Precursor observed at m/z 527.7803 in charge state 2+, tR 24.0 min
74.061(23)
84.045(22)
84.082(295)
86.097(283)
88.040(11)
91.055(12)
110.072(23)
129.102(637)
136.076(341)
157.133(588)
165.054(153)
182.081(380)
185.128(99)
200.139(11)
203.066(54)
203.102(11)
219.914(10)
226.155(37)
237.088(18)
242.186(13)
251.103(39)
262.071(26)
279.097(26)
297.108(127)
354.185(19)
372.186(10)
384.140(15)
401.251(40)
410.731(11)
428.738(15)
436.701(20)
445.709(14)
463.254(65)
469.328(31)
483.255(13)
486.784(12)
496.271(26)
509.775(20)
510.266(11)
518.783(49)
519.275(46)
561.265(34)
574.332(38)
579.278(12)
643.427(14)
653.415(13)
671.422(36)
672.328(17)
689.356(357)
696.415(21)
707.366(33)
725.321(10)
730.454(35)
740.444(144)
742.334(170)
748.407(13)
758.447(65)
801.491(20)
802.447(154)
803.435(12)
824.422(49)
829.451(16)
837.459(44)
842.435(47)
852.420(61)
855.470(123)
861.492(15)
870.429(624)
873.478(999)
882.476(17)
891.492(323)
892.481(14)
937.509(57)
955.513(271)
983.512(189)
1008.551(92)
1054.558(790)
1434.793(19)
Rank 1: ALKRTTSDY, 0.99
Calculated monoisotopic mass: 1053.5455 Da
Protein: SUMO-activating enzyme subunit 1 (SAE1, Q9UBE0)
Residues: 232-240
Species: Homo sapiens
Observed mass: 1053.546 Da
Residues whose order the peaks leave open: none
Ion assignments:
ion	m/z
y1	182.08
y2	297.11
y3	384.14
y6	742.33
y7	870.43
y8	983.51
b2	185.13
b4	469.33
b6	671.42
b7	758.45
b8	873.48
y2-H2O	279.10
y7-H2O	852.42
y8-H2O^2	483.26
b6-H2O	653.42
b7-H2O	740.44
b8-H2O	855.47
a2	157.13
a6	643.43
a7	730.45
p	1054.56
SD internal	203.07
TT internal	203.10
LK internal	242.19
imm. T	74.06
imm. K-NH3	84.08
imm. L/I	86.10
imm. D	88.04
imm. Y	136.08

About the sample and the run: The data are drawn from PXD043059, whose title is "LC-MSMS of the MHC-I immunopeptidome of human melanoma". The sample was obtained from Homo sapiens. Sample conditions: extract: MHC class I immunoprecipitated peptides. Enzyme field: none; sample not digested. The mass spectrometer used for acquisition was orbitrap.